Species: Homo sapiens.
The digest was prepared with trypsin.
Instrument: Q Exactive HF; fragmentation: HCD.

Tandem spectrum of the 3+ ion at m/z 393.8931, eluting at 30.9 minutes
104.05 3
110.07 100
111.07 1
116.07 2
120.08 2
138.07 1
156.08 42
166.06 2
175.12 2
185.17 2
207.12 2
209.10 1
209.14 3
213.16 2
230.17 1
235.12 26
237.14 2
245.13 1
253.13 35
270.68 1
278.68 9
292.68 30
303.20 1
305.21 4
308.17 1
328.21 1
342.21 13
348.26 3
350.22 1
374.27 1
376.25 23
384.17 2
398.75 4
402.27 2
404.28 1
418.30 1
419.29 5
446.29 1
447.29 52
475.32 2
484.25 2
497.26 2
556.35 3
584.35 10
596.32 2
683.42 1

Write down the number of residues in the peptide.
The peptide is 8 residues long.

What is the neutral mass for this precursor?
M = (m/z − 1.00728) × 3 = 1178.657 Da.

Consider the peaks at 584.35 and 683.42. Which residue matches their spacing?
The step is 99.07; valine (V) has residue mass 99.07 and matches it.

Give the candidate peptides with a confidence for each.
[TMTpro]-AAHVLMPH
How sure: near certain

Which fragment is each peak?
104.05 -> immonium M; 110.07 -> immonium H; 138.07 -> y1-H2O; 156.08 -> y1; 185.17 -> internal-VL-CO; 209.10 -> internal-AH; 209.14 -> internal-HV-CO; 213.16 -> internal-VL; 235.12 -> y2-H2O; 237.14 -> internal-HV; 245.13 -> y6+++; 253.13 -> y2; 292.68 -> b3++; 305.21 -> cleaved tag; 308.17 -> internal-AHV; 342.21 -> b4++; 348.26 -> a1; 350.22 -> internal-HVL; 376.25 -> b1; 384.17 -> y3; 398.75 -> b5++; 419.29 -> a2; 447.29 -> b2; 497.26 -> y4; 556.35 -> a3; 584.35 -> b3; 596.32 -> y5; 683.42 -> b4